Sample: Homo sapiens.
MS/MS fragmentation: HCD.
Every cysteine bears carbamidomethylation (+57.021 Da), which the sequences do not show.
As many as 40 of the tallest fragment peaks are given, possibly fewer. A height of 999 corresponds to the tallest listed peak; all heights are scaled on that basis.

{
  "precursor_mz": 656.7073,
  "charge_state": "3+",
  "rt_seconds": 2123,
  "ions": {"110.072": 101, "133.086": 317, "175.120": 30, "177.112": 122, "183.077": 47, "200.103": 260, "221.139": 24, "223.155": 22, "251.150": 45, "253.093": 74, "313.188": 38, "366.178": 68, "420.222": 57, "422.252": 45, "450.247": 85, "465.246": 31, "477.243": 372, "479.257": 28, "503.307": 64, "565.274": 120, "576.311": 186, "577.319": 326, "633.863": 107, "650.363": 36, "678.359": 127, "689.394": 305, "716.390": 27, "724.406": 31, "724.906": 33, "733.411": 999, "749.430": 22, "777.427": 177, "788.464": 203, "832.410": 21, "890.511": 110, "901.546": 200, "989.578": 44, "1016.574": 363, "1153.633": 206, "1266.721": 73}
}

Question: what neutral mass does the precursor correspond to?
1967.100 Da, found by subtracting 1.00728 from the m/z and multiplying the difference by 3.

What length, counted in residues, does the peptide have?
18 residues.

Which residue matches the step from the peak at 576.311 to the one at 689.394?
With a residue mass of 113.084, leucine or isoleucine (L/I) matches the gap of 113.083.

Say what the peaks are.
* 175.120 = y(1)
* 420.222 = y(4)
* 477.243 = y(5)
* 576.311 = y(6)
* 689.394 = y(7)
* 788.464 = y(8)
* 901.546 = y(9)
* 1016.574 = y(10)
* 1153.633 = y(11)
* 577.319 = y(11)++
* 1266.721 = y(12)
* 633.863 = y(12)++
* 223.155 = IH-CO internal
* 251.150 = IH internal
* 253.093 = HD internal
* 366.178 = IHD internal
* 465.246 = HDIV internal
* 110.072 = Imm-H

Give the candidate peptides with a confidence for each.
1. KMDKAKIHDIVLVGGSTR (0.99)

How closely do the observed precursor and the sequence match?
Calculated m/z: 656.7068; error: +0.7 ppm.

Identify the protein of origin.
Heat shock 70 kDa protein 1-like (HSPA1L, P34931), residues 327 to 344.